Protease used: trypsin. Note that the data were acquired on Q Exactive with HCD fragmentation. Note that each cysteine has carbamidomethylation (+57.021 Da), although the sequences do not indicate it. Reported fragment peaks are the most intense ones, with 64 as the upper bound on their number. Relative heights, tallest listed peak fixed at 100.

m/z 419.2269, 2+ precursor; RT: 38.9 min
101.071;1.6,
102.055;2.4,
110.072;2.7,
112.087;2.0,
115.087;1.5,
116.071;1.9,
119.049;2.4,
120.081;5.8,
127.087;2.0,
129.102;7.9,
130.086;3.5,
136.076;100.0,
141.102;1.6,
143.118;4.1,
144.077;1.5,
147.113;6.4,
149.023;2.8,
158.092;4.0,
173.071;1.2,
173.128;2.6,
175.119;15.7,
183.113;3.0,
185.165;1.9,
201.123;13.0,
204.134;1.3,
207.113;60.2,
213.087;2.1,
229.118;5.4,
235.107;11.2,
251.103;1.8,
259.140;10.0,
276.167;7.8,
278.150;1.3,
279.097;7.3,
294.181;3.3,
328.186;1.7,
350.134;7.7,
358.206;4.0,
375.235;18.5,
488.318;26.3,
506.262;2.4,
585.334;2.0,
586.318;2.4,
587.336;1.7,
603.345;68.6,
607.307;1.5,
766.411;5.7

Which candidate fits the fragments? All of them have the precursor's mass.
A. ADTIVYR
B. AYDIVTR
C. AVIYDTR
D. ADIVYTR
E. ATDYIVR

Best fit: B
Tally of matched b and y ions: 2 for A, 8 for B, 3 for C, 3 for D and 2 for E.

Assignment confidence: confident, 99%
Peak assignments:
ion	m/z
imm R-NH3	112.09
imm Y	136.08
y1-NH3+	158.09
int VT-CO	173.13
y1+	175.12
int VT-H2O	183.11
int VT	201.12
a2+	207.11
int DI	229.12
b2+	235.11
int YD-CO	251.10
y2-NH3+	259.14
y2+	276.17
int YD	279.10
int DIV	328.19
b3+	350.13
y3-NH3+	358.21
y3+	375.24
y4+	488.32
y5-H2O+	585.33
y5-NH3+	586.32
y5+	603.35
y6+	766.41